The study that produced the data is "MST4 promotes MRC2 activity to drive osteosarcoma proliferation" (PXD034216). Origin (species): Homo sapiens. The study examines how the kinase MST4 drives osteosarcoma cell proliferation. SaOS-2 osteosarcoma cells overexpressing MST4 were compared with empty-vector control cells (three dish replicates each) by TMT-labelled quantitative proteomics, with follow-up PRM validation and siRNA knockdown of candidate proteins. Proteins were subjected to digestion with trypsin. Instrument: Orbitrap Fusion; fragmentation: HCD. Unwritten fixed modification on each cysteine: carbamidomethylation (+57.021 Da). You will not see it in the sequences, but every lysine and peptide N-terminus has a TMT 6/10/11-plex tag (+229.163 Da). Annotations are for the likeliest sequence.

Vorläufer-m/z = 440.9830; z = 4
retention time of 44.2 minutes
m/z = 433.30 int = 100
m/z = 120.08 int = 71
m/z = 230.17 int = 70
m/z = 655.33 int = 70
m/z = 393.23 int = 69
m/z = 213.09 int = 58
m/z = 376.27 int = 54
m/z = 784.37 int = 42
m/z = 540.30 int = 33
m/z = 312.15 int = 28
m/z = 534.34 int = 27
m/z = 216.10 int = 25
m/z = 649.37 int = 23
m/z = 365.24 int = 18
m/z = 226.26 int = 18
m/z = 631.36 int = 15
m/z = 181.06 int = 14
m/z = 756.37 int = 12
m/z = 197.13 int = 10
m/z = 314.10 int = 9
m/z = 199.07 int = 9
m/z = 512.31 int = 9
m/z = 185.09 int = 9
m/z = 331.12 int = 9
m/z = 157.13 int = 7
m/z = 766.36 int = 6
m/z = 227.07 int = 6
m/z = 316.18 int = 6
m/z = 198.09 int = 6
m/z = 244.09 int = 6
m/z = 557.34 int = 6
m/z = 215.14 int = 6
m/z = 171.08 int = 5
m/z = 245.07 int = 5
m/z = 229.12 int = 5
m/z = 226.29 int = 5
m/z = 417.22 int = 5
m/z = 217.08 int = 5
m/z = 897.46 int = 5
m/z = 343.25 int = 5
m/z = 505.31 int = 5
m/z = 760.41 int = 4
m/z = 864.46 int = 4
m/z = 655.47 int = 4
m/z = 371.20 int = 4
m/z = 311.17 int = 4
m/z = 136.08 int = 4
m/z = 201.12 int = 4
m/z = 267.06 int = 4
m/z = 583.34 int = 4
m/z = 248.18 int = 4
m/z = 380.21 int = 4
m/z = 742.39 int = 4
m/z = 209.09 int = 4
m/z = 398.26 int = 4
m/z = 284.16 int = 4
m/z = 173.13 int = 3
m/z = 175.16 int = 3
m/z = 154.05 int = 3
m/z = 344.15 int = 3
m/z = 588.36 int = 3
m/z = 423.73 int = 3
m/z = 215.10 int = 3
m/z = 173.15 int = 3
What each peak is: {"433.30": "y2", "120.08": "F immonium", "230.17": "whole tag", "655.33": "b3", "393.23": "b1", "376.27": "y1", "784.37": "b4", "540.30": "b2", "534.34": "y3", "216.10": "internal SQ", "649.37": "y4", "365.24": "a1", "631.36": "y4-H2O", "756.37": "a4", "199.07": "internal DT-H2O", "512.31": "a2", "331.12": "internal SQD", "766.36": "b4-H2O", "227.07": "internal DE-H2O", "316.18": "y4-H2O 2+", "198.09": "internal SQ-H2O", "244.09": "internal QD", "245.07": "internal DE", "217.08": "internal DT", "897.46": "b5", "864.46": "y6", "136.08": "Y immonium", "201.12": "internal IS", "380.21": "y5-H2O 2+", "173.13": "internal IS-CO", "423.73": "y6-H2O 2+"}
Sequence: YFDEISQDTGK
Reliability: 99%
Also possible: none
PTMs: only the fixed ones | Molecular formula: C73[13C]8H123N15[15N]2O26 | Monoisotopic mass: 1759.9034 Da | Precursor error: -0.3 ppm | Share of listed intensity explained: 74% | Backbone bonds with an ion: 9 of 10 | Source protein: Eukaryotic peptide chain release factor subunit 1 (ETF1, P62495) | Location: 290-300 | Protein's organism: Homo sapiens